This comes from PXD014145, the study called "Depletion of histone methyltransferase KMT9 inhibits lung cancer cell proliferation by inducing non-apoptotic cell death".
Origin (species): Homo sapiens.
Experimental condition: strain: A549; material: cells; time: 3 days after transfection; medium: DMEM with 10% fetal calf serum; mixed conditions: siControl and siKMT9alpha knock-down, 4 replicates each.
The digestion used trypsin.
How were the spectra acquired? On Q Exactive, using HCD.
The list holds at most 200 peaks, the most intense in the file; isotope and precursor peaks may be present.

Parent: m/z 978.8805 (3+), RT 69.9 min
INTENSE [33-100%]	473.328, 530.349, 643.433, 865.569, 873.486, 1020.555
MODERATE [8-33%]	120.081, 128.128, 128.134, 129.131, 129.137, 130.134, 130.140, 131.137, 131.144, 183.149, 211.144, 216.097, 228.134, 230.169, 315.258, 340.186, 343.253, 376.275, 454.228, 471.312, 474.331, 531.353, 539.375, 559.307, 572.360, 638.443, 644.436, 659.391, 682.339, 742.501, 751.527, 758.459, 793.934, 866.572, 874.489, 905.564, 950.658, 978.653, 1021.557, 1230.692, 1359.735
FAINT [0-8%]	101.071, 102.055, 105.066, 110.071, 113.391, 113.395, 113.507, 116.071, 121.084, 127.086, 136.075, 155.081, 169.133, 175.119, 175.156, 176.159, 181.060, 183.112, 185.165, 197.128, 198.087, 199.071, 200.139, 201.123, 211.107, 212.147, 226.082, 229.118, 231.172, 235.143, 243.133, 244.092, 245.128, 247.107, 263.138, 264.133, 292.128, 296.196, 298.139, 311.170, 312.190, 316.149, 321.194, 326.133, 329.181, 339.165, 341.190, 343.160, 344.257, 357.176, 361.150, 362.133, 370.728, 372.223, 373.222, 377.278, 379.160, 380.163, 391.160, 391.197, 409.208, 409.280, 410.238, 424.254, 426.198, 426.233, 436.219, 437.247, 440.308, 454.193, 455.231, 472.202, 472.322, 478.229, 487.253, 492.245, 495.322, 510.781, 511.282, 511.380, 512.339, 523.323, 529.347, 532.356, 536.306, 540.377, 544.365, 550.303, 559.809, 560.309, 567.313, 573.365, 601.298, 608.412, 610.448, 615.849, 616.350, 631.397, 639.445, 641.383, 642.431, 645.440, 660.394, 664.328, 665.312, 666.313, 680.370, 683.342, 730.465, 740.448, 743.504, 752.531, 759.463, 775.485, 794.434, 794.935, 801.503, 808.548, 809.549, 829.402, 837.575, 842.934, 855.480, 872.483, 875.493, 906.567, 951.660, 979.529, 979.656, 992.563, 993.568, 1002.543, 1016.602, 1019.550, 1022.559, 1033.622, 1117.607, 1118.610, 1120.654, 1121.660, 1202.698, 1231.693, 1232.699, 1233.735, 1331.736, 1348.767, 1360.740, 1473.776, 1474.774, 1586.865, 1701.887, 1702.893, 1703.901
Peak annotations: 376.275 is y1; 473.328 is y2; 530.349 is y3; 643.433 is y4; 742.501 is y5; 905.564 is y6; 1033.622 is y7; 1120.654 is y8; 1233.735 is y9; 1348.767 is y10; 343.253 is b1; 471.312 is b2; 572.360 is b3; 659.391 is b4; 758.459 is b5; 873.486 is b6; 1020.555 is b7; 1117.607 is b8; 1230.692 is b9; 1359.735 is b10; 1473.776 is b11; 1586.865 is b12; 1701.887 is b13; 512.339 is y3-H2O; 1016.602 is y7-NH3; 1331.736 is y10-NH3; 641.383 is b4-H2O; 740.448 is b5-H2O; 855.480 is b6-H2O; 1002.543 is b7-H2O; 315.258 is a1; 544.365 is a3; 631.397 is a4; 730.465 is a5; 992.563 is a7; 1202.698 is a9; 127.086 is internal GP-CO; 155.081 is internal GP; 183.112 is internal LS-H2O; 183.149 is internal PL-CO; 198.087 is internal SQ-H2O; 200.139 is internal NL-CO; 201.123 is internal LS; 211.144 is internal PL; 216.097 is internal SQ; 226.082 is internal EN-H2O; 228.134 is internal NL; 229.118 is internal LD; 235.143 is internal YV-CO; 243.133 is internal LE; 244.092 is internal EN; 245.128 is internal FP; 263.138 is internal YV; 264.133 is internal QY-CO; 292.128 is internal QY; 298.139 is internal DLS-H2O; 311.170 is internal LSQ-H2O; 316.149 is internal DLS; 329.181 is internal LSQ; 339.165 is internal LEN-H2O; 340.186 is internal PLE; 343.160 is internal NLD; 357.176 is internal LEN; 361.150 is internal SQY-H2O; 379.160 is internal SQY; 391.197 is internal QYV; 454.228 is internal PLEN; 472.202 is internal ENLD; 478.229 is internal SQYV; 487.253 is internal FPLE; 492.245 is internal LSQY; 567.313 is internal PLENL; 682.339 is internal PLENLD; 101.071 is Imm-Q; 102.055 is Imm-E; 120.081 is Imm-F; 136.075 is Imm-Y; 230.169 is cleaved tag; 128.128 is reporter; 128.134 is reporter; 129.131 is reporter; 129.137 is reporter; 130.134 is reporter; 130.140 is reporter; 131.137 is reporter; 131.144 is reporter; 121.084 is Imm-F isotope; 212.147 is internal PL isotope; 231.172 is cleaved tag isotope; 341.190 is internal PLE isotope; 344.257 is b1 isotope; 377.278 is y1 isotope; 380.163 is internal SQY isotope; 455.231 is internal PLEN isotope; 474.331 is y2 isotope; 531.353 is y3 isotope; 532.356 is y3 2nd isotope; 573.365 is b3 isotope; 644.436 is y4 isotope; 645.440 is y4 2nd isotope; 660.394 is b4 isotope; 683.342 is internal PLENLD isotope; 743.504 is y5 isotope; 759.463 is b5 isotope; 874.489 is b6 isotope; 875.493 is b6 2nd isotope; 906.567 is y6 isotope; 993.568 is a7 isotope; 1021.557 is b7 isotope; 1022.559 is b7 2nd isotope; 1118.610 is b8 isotope; 1121.660 is y8 isotope; 1231.693 is b9 isotope; 1232.699 is b9 2nd isotope; 1360.740 is b10 isotope; 1474.774 is b11 isotope; 1702.893 is b13 isotope; 1703.901 is b13 2nd isotope
ID: (tmt)-LQTSVDFPLENLDLSQYVIGPK(tmt)
Posterior probability: 99%
Mods: a TMT 6/10/11-plex tag on the N-terminus and a TMT 6/10/11-plex tag on K22 | Monoisotopic mass: 2933.6156 Da | Intensity explained: 79% | Bonds covered: 21 of 21